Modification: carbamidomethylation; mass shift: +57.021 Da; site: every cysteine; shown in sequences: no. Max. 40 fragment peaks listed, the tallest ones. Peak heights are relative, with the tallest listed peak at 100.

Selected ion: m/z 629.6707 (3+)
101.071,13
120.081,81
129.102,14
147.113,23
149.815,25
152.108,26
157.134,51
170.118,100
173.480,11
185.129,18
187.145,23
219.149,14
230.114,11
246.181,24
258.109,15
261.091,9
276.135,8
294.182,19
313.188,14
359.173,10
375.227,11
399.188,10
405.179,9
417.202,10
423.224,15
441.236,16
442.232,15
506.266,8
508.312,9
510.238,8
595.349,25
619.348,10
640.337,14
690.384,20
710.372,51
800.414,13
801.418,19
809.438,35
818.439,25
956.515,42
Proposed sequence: AIQEFQTLFVDSK[+86.0368]FK
Probability: 90%
PTMs: hydroxyisobutyrylation on K13 | Molecular formula: C89H135N19O26 | Precursor error: +4.1 ppm | Matched intensity: 55% | Cleavages seen: 10 of 14 | Organism: Mus musculus | Residues whose order the peaks leave open: A1-I2, F5-L8
Assigned peaks: y1+ = 147.113 | y2+ = 294.182 | y3+ = 508.312 | y4+ = 595.349 | y5+ = 710.372 | y6+ = 809.438 | y7+ = 956.515 | b2+ = 185.129 | b3+ = 313.188 | b4+ = 442.232 | y1-H2O+ = 129.102 | a2+ = 157.134 | internal-QT = 230.114 | internal-QE = 258.109 | internal-FQ = 276.135 | internal-DSK[+86.0368]-H2O = 399.188 | internal-QEF = 405.179 | internal-DSK[+86.0368] = 417.202 | Imm-Q = 101.071 | Imm-F = 120.081

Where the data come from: Sample organism: Mus musculus. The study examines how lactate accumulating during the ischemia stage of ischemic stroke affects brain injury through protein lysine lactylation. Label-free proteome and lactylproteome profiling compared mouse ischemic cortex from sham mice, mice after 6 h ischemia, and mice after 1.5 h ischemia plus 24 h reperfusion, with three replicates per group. Brain tissue lysed in 8 M urea, reduced, alkylated, trypsin digested; lactylpeptides enriched with pan anti-lactyllysine antibody beads; nanoLC (EASY-nLC 1000, 15 cm C18) on Q Exactive Plus, DDA top 12. The digesting enzyme was trypsin. Instrument = Q Exactive Plus; fragmentation = HCD.